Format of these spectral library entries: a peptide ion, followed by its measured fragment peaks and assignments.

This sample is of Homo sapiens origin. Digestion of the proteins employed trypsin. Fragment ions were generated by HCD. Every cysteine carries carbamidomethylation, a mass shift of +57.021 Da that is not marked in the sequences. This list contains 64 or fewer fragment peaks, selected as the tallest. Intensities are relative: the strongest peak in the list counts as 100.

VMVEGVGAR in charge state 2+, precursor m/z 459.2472
```text
110.071; 1
112.087; 2 [R-NH3 immonium]
115.086; 2
120.081; 5
129.102; 7 [int GV-CO]
130.086; 1
136.076; 1
143.118; 3
147.113; 2
155.118; 50
157.097; 2 [int GV]
158.093; 5 [y1-NH3]
158.099; 4
171.113; 1
173.128; 12
175.119; 18 [y1]
183.113; 2
185.092; 5
185.165; 3
199.180; 2
201.123; 13 [int VE-CO]
203.121; 77 [a2]
213.087; 8
214.119; 1 [int GVG]
216.123; 2
229.118; 5 [int VE]
229.129; 1 [y2-NH3]
231.116; 33 [b2]
232.140; 3
233.165; 1
240.134; 2
244.165; 2
268.141; 1
286.139; 5 [int VEG]
286.151; 9 [y3-NH3]
303.177; 9 [y3]
325.150; 3
326.171; 3
330.186; 2 [b3]
332.183; 1
357.213; 3
359.171; 21
360.158; 2 [int MVE]
375.145; 2
385.208; 1 [int VEGV]
392.170; 7
402.245; 4 [y4]
442.241; 6 [y5-NH3]
505.254; 28
529.228; 1
529.271; 2
570.297; 7 [y6-H2O]
588.309; 56 [y6]
620.281; 36
657.299; 2
658.271; 3
670.350; 2 [y7-NH3]
687.378; 100 [y7]
690.323; 1
700.307; 2
700.396; 1
717.334; 28
804.364; 7
818.418; 25 [y8]
```
How sure: very strong, 99%

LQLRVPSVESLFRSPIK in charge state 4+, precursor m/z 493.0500
```text
120.083; 18 [F immonium]
129.104; 46 [y1-H2O]
130.088; 91 [y1-NH3]
131.120; 82
147.115; 100 [y1]
185.094; 16 [int PS]
208.099; 26
225.127; 33 [b2-NH3]
242.153; 55 [b2]
253.169; 19
256.175; 21 [b4²⁺]
270.196; 18 [int LR]
381.230; 13
398.255; 17 [int QLR]
444.288; 14 [y4]
460.273; 14
474.293; 30 [y8²⁺]
480.299; 18
497.327; 18 [int QLRV]
511.342; 58 [b4]
538.816; 27 [y9²⁺]
553.352; 37
576.683; 51 [y15³⁺]
577.020; 69 [y15³⁺ 13C]
582.414; 22 [a5]
588.352; 22 [y10²⁺]
600.389; 12 [y5]
610.414; 39 [b5]
613.698; 29
619.369; 47 [y16³⁺]
624.428; 13
631.866; 26 [y11²⁺]
652.425; 25
660.392; 12
664.388; 26
680.395; 26 [y12²⁺]
681.410; 36
686.399; 26
730.436; 19 [y6-NH3]
735.439; 12
747.461; 74 [y6]
752.489; 12
763.460; 21 [b13²⁺]
773.475; 17
776.490; 18 [b7-H2O]
777.474; 37 [b7-NH3]
780.478; 20
781.471; 31
791.468; 31
791.970; 33
794.502; 18 [b7]
801.463; 16
832.989; 14
841.501; 26
846.989; 12 [b15-NH3²⁺]
855.495; 25 [b15²⁺]
860.544; 30 [y7]
868.503; 15
893.559; 12
909.529; 12
930.532; 23
947.580; 72 [y8]
1058.620; 12 [y9-H2O]
1076.623; 42 [y9]
```
How sure: very strong, 99%

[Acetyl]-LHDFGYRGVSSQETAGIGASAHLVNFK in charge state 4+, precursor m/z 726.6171
```text
101.070; 8 [Q immonium]
102.054; 9 [E immonium]
110.071; 47 [H immonium]
120.080; 21 [F immonium]
128.106; 29 [a1]
129.102; 20 [y1-H2O]
130.086; 14 [y1-NH3]
143.117; 12 [int GI-CO]
147.112; 30 [y1]
166.061; 13
171.112; 7 [int GI]
219.160; 20
230.113; 7 [int TAG]
234.123; 20
244.164; 6
247.155; 43
253.092; 11 [int HD]
265.165; 13 [a2]
275.149; 28 [b2-H2O]
293.160; 26 [b2]
294.182; 15 [y2]
379.219; 10 [y6²⁺]
390.175; 19 [b3-H2O]
408.175; 7
408.227; 18 [y3]
458.255; 7 [y8²⁺]
507.291; 20 [y4]
522.283; 15 [y10²⁺]
537.280; 6
579.325; 6
607.338; 8 [y12²⁺]
620.373; 25 [y5]
636.345; 9
642.860; 6 [y13²⁺]
686.326; 7 [b12-H2O²⁺]
722.363; 14 [parent-NH3⁴⁺]
722.609; 10 [parent-NH3⁴⁺ 13C]
750.842; 11 [b13-H2O²⁺]
757.433; 32 [y6]
759.846; 11 [b13²⁺]
792.355; 6
796.850; 8
801.370; 13 [b14-H2O²⁺]
810.360; 7 [b14²⁺]
810.875; 7
828.478; 16 [y7]
836.887; 9 [b15-H2O²⁺]
845.885; 6 [b15²⁺]
865.398; 21 [b16-H2O²⁺]
871.100; 7 [y25³⁺]
871.430; 16 [y25³⁺ 13C]
874.399; 18 [b16²⁺]
883.445; 6
897.462; 8
915.501; 34 [y8]
917.475; 8
986.539; 16 [y9]
1026.537; 7 [y10-NH3]
1043.558; 100 [y10]
1156.652; 8 [y11]
1213.666; 29 [y12]
1226.532; 7
1284.710; 12 [y13]
1455.647; 14
```
How sure: very strong, 99%

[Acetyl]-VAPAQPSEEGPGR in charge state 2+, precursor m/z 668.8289
```text
101.071; 11 [Q immonium]
102.055; 1 [E immonium]
114.092; 12 [a1]
129.102; 4
136.076; 2
139.123; 3
141.102; 8 [int AP-CO]
149.045; 2
157.134; 6
167.055; 6
167.118; 7
169.097; 13 [int AP]
173.128; 2
185.128; 36 [a2]
186.123; 5
195.113; 19 [b2-H2O]
202.082; 5
211.144; 1
213.123; 32 [b2]
225.043; 5
226.043; 2
239.095; 7
240.095; 1
241.091; 1
269.161; 5
285.010; 2
297.155; 57 [int PAQ]
299.062; 2
310.175; 4 [b3]
339.165; 2
341.017; 2
355.069; 8
357.068; 5
359.028; 32
361.025; 18
381.212; 4 [b4]
386.213; 7 [y4]
414.698; 2 [y8²⁺]
429.090; 7
430.089; 9
431.087; 5
441.233; 1
469.720; 5 [y9-H2O²⁺]
478.725; 2 [y9²⁺]
511.273; 3
515.256; 4 [y5]
538.287; 4
554.255; 7 [y11-NH3²⁺]
561.847; 2
562.769; 55 [y11²⁺]
582.291; 2
598.289; 4 [y12²⁺]
651.370; 11
731.329; 2 [y7]
740.367; 4
828.383; 100 [y8]
867.428; 4
868.431; 4
939.418; 2 [y9-NH3]
956.444; 8 [y9]
1021.540; 8
1027.479; 6 [y10]
1060.578; 2
1124.531; 66 [y11]
```
How sure: very strong, 99%

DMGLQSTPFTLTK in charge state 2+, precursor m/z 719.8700
```text
101.071; 16 [Q immonium]
110.071; 7
120.081; 27 [F immonium]
129.066; 5
129.103; 23 [y1-H2O]
130.087; 16 [y1-NH3]
136.076; 15
143.118; 42 [int GL-CO]
147.113; 15 [y1]
171.077; 32
171.113; 24 [int GL]
175.072; 6
175.119; 8
178.054; 5
185.056; 7
198.086; 4 [int QS-H2O]
200.141; 5
210.026; 20
211.010; 5
215.140; 5 [int TL]
216.098; 7 [int QS]
217.134; 4 [int PF-CO]
219.081; 64 [a2]
225.100; 6
228.134; 14
242.077; 22
242.150; 14 [int LQ]
245.129; 5 [int PF]
247.075; 64 [b2]
248.161; 25 [y2]
260.088; 14
261.160; 4
287.136; 5
299.172; 6 [int GLQ]
304.097; 100 [b3]
313.116; 5
322.189; 4
328.166; 19 [int TPF-H2O]
331.124; 7
346.177; 18 [int TPF]
361.245; 11 [y3]
375.203; 26
402.163; 8
441.253; 4
447.223; 4 [int TPFT]
462.293; 14 [y4]
497.346; 4
542.299; 4
609.361; 5 [y5]
664.805; 7
665.804; 7
706.414; 55 [y6]
807.462; 13 [y7]
893.428; 33
894.493; 30 [y8]
980.467; 34
1005.528; 14 [y9-NH3]
1006.508; 4
1022.551; 6 [y9]
1117.525; 23
1144.983; 4
1230.622; 12
1281.515; 5
1301.661; 6
```
How sure: strong, 90%